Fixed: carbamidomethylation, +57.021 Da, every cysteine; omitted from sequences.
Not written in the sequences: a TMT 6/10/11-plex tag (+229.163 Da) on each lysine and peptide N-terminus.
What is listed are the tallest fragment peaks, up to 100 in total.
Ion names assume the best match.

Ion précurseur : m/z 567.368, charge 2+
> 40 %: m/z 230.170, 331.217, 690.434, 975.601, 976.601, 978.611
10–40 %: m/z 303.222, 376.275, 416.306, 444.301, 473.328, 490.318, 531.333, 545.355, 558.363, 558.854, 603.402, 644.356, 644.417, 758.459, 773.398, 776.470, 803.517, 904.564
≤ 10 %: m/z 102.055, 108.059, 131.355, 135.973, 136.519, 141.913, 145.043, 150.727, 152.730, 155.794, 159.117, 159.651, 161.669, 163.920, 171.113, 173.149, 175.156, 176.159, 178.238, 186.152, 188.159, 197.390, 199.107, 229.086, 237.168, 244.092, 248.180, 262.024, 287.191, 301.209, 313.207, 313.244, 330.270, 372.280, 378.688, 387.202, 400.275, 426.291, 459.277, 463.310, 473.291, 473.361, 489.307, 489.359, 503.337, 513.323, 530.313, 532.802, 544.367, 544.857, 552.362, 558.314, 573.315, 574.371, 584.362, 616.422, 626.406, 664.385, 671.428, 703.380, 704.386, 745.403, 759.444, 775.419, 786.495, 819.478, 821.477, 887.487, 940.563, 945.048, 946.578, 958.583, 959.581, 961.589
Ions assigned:
376.275: y1 +K
489.359: y2 +I
603.402: y4 +GG
690.434: y5 +S
803.517: y6 +L
331.217: b1 +T
444.301: b2 +L
531.333: b3 +S
758.459: b6 +GGI
786.495: y6-NH3
426.291: b2-H2O
513.323: b3-H2O
303.222: a1
416.306: a2
503.337: a3
558.363: parent-H2O²⁺
558.854: parent-NH3²⁺
230.170: whole tag
Candidate: TLSGGIK - 95%
Elemental formula: C45[13C]8H94N10[15N]2O14; Calculated monoisotopic mass: 1132.7222 Da; From protein: GB1/RHD3-type G domain-containing protein (GBP5, A0ABI7YYC0); Location: 279-285; Observed mass: 1132.721 Da; Stretches of unproven order: none

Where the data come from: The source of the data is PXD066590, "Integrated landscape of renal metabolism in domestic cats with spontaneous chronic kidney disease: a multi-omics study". Sample from Felis catus. Tissue bead-beaten in RIPA, spiked with beta-lactoglobulin, reduced, alkylated, acetone precipitated, trypsin/Lys-C digested, TMT 6-plex labelled, pooled, RP and SCX cleaned; nanoLC-MS/MS on Orbitrap Fusion Lumos, three injections per TMT set. Sample conditions: material: kidney cortex. Digestion of the proteins employed trypsin. Instrument for these spectra: Orbitrap Fusion Lumos.